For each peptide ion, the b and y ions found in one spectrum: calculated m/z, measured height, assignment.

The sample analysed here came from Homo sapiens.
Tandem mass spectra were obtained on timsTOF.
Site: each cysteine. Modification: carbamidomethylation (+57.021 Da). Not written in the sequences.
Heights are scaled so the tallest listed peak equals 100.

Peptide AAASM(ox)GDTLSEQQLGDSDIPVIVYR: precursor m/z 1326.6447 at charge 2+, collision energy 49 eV
peak(437.2507, 94) [y3]
peak(721.2821, 100) [b8]
peak(746.4559, 92) [y6]
peak(859.5400, 95) [y7]
peak(1061.5990, 92) [y9]
peak(1233.6473, 43) [y11]

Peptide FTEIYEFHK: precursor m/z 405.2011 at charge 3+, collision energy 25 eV
peak(284.1717, 40) [y2]
peak(378.1660, 48) [b3]
peak(431.2401, 36) [y3]
peak(533.7639, 37) [y8^2]
peak(560.2827, 24) [y4]
peak(723.3461, 93) [y5]
peak(836.4301, 100) [y6]

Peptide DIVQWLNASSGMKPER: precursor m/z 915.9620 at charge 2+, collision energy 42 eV
peak(328.1867, 75) [b3]
peak(401.2143, 85) [y3]
peak(456.2453, 100) [b4]
peak(529.3093, 65) [y4]
peak(642.3246, 40) [b5]
peak(962.4724, 45) [y9]
peak(1076.5153, 31) [y10]
peak(1171.5742, 83) [b11]
peak(1375.6787, 44) [y12]

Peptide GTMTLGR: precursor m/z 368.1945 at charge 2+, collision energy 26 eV
peak(232.1404, 95) [y2]
peak(290.1169, 38) [b3]
peak(345.2245, 80) [y3]
peak(391.1646, 64) [b4]
peak(446.2722, 100) [y4]

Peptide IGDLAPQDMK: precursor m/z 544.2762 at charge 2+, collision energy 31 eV
peak(278.1533, 26) [y2]
peak(286.1397, 31) [b3]
peak(393.1802, 12) [y3]
peak(399.2238, 11) [b4]
peak(470.2609, 17) [b5]
peak(521.2388, 19) [y4]
peak(618.2916, 100) [y5]
peak(689.3287, 46) [y6]
peak(695.3723, 10) [b7]
peak(802.4128, 26) [y7]
peak(917.4397, 32) [y8]
peak(974.4612, 33) [y9]